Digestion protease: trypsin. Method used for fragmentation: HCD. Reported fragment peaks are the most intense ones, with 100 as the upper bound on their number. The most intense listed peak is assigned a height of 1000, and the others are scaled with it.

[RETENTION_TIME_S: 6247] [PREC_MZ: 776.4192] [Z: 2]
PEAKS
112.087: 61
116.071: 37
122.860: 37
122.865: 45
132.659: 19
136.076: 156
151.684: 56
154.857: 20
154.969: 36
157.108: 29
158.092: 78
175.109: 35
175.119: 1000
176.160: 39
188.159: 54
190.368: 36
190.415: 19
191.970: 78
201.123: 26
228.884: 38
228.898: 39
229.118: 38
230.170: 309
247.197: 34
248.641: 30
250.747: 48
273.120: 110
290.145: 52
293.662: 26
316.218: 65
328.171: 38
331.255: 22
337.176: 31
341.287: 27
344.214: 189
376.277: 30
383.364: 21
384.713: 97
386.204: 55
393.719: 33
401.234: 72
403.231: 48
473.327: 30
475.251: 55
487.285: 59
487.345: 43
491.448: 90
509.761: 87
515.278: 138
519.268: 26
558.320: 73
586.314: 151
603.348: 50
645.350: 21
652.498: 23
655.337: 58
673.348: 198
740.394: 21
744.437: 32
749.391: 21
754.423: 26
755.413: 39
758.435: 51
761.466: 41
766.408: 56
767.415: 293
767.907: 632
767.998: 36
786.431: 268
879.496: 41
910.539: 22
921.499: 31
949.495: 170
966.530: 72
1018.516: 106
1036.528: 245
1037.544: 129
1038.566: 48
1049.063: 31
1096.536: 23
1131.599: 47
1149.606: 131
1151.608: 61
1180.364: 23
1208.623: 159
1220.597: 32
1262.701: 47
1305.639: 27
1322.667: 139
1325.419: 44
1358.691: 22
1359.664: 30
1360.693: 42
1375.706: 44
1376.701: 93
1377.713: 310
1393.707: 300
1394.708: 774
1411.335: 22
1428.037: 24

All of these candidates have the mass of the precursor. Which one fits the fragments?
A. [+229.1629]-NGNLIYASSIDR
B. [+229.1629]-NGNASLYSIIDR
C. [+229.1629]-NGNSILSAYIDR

Option B.

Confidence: 99%
Interpreted peaks: imm. R-NH3 = 112.087, imm. Y = 136.076, y1-H2O = 157.108, y1-NH3 = 158.092, y1 = 175.119, internal SL = 201.123, internal ID = 229.118, intact tag = 230.170, y2-NH3 = 273.120, y2 = 290.145, a1 = 316.218, b1 = 344.214, y3-NH3 = 386.204, b2 = 401.234, y3 = 403.231, y8-NH3^2 = 475.251, a3 = 487.285, b3 = 515.278, a4 = 558.320, b4 = 586.314, y5 = 603.348, a5 = 645.350, b5-H2O = 655.337, b5 = 673.348, y6-NH3 = 749.391, a6 = 758.435, y6 = 766.408, precursor-H2O^2 = 767.415, precursor-NH3^2 = 767.907, b6 = 786.431, y7 = 879.496, a7 = 921.499, b7 = 949.495, y8 = 966.530, b8-H2O = 1018.516, b8 = 1036.528, b9-H2O = 1131.599, b9 = 1149.606, y10 = 1151.608, y11 = 1208.623, b10 = 1262.701, b11-NH3 = 1360.693, b11 = 1377.713